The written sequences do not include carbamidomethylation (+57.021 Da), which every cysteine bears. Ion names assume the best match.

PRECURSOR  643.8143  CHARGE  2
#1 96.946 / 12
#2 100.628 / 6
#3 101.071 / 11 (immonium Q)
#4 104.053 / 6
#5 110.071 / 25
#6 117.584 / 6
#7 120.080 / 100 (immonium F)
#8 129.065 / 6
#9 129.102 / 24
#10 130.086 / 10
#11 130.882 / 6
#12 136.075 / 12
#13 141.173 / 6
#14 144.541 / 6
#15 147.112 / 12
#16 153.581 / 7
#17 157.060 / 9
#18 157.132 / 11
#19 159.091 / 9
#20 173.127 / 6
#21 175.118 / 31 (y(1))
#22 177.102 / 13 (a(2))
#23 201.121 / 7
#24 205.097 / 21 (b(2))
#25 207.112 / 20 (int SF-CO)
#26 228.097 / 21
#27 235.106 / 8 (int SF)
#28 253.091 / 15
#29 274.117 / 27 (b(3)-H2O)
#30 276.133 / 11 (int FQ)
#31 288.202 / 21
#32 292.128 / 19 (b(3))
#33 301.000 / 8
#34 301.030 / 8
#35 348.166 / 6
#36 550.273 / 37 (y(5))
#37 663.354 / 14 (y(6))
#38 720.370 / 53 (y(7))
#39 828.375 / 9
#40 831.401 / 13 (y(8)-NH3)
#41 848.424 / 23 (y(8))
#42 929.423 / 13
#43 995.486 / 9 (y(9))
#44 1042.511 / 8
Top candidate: FGSFQGIGGFNR (near certain)
Calculated monoisotopic mass: 1285.6204 Da | Share of listed intensity explained: 58% | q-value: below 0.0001 | Source protein: Putative general secretion pathway protein D (NITMOv2_4575, A0A0K2GJ26) | Organism: Nitrospira moscoviensis | Measured neutral mass: 1285.614 Da | Residues whose order the peaks leave open: F1-G2, G8-N11

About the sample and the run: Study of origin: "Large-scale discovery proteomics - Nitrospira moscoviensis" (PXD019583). Sample source (organism): Nitrospira moscoviensis. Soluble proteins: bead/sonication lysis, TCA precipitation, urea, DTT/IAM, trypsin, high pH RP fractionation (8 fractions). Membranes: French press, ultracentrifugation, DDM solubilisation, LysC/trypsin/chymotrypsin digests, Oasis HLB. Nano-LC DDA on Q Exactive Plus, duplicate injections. Sample conditions: run type: fraction series; strain: M-1; genome: NZ_CP011801.1; material: cells; medium: NOB mineral salts medium with nitrite; setting: membrane bioreactor, steady state; extract: soluble protein fraction, high pH reversed-phase fractionated; fraction: high pH fraction 8. The proteins were cleaved with trypsin.